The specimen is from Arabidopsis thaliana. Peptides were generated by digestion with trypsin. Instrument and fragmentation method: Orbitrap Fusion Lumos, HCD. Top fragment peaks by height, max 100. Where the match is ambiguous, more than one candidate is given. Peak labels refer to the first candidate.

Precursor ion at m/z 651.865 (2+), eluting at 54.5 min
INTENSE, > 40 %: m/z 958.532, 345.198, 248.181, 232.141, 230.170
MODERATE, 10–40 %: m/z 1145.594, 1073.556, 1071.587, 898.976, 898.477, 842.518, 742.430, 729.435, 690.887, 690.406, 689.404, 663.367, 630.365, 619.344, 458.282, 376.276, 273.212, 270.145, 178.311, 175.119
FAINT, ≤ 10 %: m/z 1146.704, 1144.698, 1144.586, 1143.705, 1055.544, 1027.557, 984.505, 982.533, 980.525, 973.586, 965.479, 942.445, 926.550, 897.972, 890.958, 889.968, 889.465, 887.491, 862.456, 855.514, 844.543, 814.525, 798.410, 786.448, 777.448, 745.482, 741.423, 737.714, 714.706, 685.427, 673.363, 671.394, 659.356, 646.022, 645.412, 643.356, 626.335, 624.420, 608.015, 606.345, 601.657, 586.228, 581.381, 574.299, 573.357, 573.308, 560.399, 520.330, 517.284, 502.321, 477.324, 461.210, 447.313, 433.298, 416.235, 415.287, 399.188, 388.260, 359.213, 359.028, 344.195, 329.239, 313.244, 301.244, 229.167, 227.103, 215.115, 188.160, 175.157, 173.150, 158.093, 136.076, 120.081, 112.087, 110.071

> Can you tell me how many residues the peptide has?
Its length is 11 residues.

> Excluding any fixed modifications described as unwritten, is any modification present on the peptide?
Yes, this peptide carries a TMT 6/10/11-plex tag on the N-terminus and deamidation on N1.

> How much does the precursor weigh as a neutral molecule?
1301.715 Da [(m/z − 1.00728) × 2].

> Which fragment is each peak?
y1 +R = 175.119, y2 +G = 232.141, y5 +GGD = 461.210, y6 +L = 574.299, y7 +V = 673.363, y8 +L = 786.448, y9 +T = 887.491, y10 +A = 958.532, b1 +(tmt)-N(deam) = 345.198, b2 +A = 416.235, b3 +T = 517.284, b4 +L = 630.365, b5 +V = 729.435, b6 +L = 842.518, b9 +GGD = 1071.587, y1-NH3 = 158.093, y2-NH3 = 215.115, a6 = 814.525, p-NH3++ = 643.356, Imm-R-NH3 = 112.087, tag ion = 230.170

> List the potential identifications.
(tmt)-N(deam)ATLVLGGDGR
Assignment confidence: confident, 99%

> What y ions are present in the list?
y1, y2, y5, y6, y7, y8, y9 and y10.

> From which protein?
Phosphoglucomutase, chloroplastic (PGMP, Q9SCY0), residues 118 to 128; number of other genes with the same peptide: 2.